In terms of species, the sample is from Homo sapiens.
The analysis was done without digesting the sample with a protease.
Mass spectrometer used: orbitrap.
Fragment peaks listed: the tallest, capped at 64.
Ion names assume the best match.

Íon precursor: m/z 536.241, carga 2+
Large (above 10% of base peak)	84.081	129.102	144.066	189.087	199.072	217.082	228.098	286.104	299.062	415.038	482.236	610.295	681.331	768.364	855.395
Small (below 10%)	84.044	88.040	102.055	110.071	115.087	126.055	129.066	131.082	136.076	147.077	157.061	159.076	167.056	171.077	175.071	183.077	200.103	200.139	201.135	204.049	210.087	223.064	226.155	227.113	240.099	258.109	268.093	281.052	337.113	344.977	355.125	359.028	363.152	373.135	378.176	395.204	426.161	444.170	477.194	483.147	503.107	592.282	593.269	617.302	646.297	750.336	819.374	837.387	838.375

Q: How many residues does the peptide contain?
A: The peptide is 10 residues long.

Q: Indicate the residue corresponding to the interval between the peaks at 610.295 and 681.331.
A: The gap is 71.036, which matches alanine (A), residue mass 71.037.

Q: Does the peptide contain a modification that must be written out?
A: No, none to report.

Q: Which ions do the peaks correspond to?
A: y3 at 395.20, y4 at 482.24, y5 at 610.30, y6 at 681.33, y7 at 768.36, y8 at 855.40, b2 at 217.08, y3-NH3 at 378.18, y5-H2O at 592.28, y5-NH3 at 593.27, y8-H2O at 837.39, y8-NH3 at 838.38, b2-H2O at 199.07, b3-H2O at 286.10, b4-H2O at 373.14, b5-H2O at 444.17, a1 at 88.04, a2 at 189.09, SA-CO internal at 131.08, SS-CO internal at 147.08, SS-H2O internal at 157.06, SA internal at 159.08, SS internal at 175.07, AQ internal at 200.10, immonium Q-NH3 at 84.04, immonium Y at 136.08

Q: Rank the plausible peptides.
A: DTSSAQSRGY, probability 99%

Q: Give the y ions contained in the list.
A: y3, y4, y5, y6, y7 and y8.

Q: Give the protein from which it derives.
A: Protein YIF1B (YIF1B, Q5BJH7), residues 41 to 50.

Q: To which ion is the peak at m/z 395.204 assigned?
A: m/z 395.204 is labelled y3, which refers to the last 3 residues (RGY), charge 1+.